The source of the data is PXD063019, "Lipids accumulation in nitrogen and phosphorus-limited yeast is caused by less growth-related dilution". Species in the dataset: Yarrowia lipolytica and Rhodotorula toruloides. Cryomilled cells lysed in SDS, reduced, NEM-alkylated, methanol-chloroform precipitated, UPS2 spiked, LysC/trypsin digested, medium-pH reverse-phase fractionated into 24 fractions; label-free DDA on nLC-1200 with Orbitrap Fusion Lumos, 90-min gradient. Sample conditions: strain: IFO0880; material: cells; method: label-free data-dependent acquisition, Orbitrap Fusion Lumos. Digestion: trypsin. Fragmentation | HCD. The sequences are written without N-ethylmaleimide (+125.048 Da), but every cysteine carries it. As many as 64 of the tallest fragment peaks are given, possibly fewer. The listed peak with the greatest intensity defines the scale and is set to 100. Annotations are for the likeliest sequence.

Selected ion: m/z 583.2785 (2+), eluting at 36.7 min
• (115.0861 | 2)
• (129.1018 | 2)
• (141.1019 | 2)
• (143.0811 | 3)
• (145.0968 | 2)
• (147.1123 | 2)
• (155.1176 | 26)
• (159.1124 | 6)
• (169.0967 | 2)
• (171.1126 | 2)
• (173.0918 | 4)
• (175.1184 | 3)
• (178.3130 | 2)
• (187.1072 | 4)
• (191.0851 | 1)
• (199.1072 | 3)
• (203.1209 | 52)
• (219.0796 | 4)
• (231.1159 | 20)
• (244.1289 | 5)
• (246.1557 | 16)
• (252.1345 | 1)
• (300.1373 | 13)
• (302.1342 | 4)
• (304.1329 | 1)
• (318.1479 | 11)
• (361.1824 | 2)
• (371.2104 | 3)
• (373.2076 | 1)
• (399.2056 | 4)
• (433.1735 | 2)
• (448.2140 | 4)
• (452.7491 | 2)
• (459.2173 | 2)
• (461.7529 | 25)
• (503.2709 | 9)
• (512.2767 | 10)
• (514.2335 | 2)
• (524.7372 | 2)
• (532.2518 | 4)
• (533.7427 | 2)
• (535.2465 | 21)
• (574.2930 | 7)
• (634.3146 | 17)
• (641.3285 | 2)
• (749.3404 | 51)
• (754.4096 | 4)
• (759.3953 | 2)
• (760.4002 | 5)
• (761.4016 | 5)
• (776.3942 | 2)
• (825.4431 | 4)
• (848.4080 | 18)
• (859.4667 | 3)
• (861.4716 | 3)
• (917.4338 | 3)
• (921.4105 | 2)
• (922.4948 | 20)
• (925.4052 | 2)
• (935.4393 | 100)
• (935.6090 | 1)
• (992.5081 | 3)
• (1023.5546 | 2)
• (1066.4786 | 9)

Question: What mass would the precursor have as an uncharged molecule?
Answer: 1164.542 Da, calculated as (m/z − 1.00728) × 2.

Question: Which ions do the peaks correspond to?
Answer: 175.1184 y1, 246.1557 y2, 361.1824 y3, 448.2140 y4, 535.2465 y5, 634.3146 y6, 749.3404 y7, 848.4080 y8, 935.4393 y9, 1066.4786 y10, 533.7427 y10^2+, 231.1159 b2, 318.1479 b3, 917.4338 y9-H2O, 459.2173 y9-H2O^2+, 524.7372 y10-H2O^2+, 300.1373 b3-H2O, 399.2056 b4-H2O, 514.2335 b5-H2O, 203.1209 a2, 159.1124 int. SV-CO, 169.0967 int. SV-H2O, 187.1072 int. SV, 191.0851 int. MS-CO, 219.0796 int. MS, 302.1342 int. SVD, 433.1735 int. MSVD

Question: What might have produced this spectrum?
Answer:
1. VMSVDVSSDAR: 0.99